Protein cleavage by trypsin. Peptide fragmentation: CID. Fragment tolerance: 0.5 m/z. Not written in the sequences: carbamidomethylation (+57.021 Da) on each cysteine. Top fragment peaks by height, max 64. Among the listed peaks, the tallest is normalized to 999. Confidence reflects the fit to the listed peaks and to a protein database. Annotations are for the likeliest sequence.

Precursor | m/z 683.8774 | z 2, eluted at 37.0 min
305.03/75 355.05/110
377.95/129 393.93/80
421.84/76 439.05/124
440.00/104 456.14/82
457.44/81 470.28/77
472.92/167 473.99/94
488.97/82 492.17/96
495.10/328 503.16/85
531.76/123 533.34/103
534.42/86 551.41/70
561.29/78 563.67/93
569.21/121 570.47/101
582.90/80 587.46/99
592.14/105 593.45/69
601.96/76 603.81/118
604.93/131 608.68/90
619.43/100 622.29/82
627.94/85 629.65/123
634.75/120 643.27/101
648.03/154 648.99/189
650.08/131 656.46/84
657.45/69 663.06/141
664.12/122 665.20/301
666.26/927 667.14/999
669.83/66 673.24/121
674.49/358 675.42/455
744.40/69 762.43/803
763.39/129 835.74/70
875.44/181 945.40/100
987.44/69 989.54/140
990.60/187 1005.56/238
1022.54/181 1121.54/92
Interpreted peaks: y7 (665.20), y8 (762.43), y9 (875.44), y10 (1022.54), b5 (492.17), y8-18 (744.40), y11 or b12 (1121.54), precursor-18^2+ (674.49), y8 iso1 (763.39)
Shortlist:
1. SSAVFIPHGPGAVK (prob. 90%)
Modifications: none | Elemental formula: C63H99N17O17 | Theoretical neutral mass: 1365.7405 Da | Precursor mass error: -0.2 ppm | Bonds covered: 4 of 13 | Measured neutral mass: 1365.740 Da | Order not shown by the fragments: S1-V4, H8-K14